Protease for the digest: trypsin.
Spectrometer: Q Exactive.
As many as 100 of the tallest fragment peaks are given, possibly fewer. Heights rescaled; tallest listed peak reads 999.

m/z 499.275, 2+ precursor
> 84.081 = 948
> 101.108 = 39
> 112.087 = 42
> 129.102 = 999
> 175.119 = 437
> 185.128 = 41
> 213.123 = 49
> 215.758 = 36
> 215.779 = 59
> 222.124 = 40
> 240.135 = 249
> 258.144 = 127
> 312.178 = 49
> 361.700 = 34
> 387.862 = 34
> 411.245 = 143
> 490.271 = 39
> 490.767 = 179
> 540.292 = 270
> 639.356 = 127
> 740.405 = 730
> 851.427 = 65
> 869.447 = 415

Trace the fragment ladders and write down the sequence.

The neutral mass is 996.535 Da for the 2+ precursor at m/z 499.275.

Here is the y series, read from the C-terminus and starting from water plus a proton (19.018):
y1 175.119: +156.101 = R
y2 312.178: +137.059 = H
y3 411.245: +99.067 = V
y4 540.292: +129.047 = E
y5 639.356: +99.064 = V
y6 740.405: +101.049 = T
y7 869.447: +129.042 = E
Whole peptide (MH+) minus the last y ion: 128.10 = K

Assigned peptide KETVEVHR, theoretical mass 996.535 Da.

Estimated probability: 0.99
Fragment matches:
84.081: imm K-NH3
101.108: a1
112.087: imm R-NH3
175.119: y1
240.135: b2-H2O
258.144: b2
312.178: y2
361.700: y6-H2O++
411.245: y3
490.271: precursor-H2O++
540.292: y4
639.356: y5
740.405: y6
869.447: y7